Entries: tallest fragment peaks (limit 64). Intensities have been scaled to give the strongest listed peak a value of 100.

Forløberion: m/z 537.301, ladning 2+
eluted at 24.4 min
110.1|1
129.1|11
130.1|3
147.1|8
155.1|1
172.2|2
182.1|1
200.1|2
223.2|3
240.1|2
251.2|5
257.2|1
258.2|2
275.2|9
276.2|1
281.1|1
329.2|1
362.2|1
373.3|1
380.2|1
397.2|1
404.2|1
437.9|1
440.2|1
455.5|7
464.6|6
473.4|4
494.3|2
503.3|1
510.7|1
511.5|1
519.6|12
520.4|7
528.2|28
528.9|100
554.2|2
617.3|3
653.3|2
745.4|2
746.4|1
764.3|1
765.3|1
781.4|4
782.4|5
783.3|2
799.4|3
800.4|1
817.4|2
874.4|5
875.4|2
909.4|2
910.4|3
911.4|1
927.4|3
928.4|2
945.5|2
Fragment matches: [(528.2, "precursor-H2O(2+)"), (129.1, "y1-H2O"), (275.2, "y2"), (147.1, "y1"), (874.4, "y7"), (782.4, "b7-NH3"), (781.4, "b7-H2O"), (473.4, "y8(2+)"), (910.4, "b8-NH3"), (617.3, "y5"), (799.4, "b7"), (927.4, "b8"), (745.4, "y6"), (945.5, "y8"), (875.4, "y7 iso1"), (172.2, "a2"), (653.3, "b6-NH3"), (783.3, "b7-NH3 iso1"), (911.4, "b8-NH3 iso1"), (746.4, "y6 iso1"), (800.4, "b7 iso1")]
Possible sequences:
1) QAEKNVEKK (confident)
Modified residues: none; Formula: C45H80N14O16; Calculated monoisotopic mass: 1072.5877 Da; Share of listed intensity explained: 36%; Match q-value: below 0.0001; Neutral mass: 1072.587 Da; Order taken from the database: N5-E7

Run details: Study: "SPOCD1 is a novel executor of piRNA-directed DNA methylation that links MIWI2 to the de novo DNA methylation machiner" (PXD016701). This one is from Mus musculus. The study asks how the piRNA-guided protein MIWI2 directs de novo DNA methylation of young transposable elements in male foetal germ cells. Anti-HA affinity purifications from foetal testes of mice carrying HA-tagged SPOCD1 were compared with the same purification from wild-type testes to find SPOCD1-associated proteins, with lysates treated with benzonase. Experimental condition: material: foetal testis; time: embryonic day 16.5; genotype: wild type; treatment: benzonase; extract: anti-HA immunoprecipitation. Digestion: trypsin. Spectra were recorded on Orbitrap Fusion Lumos using HCD fragmentation. Low-resolution MS/MS; allow 0.5 m/z on fragment masses.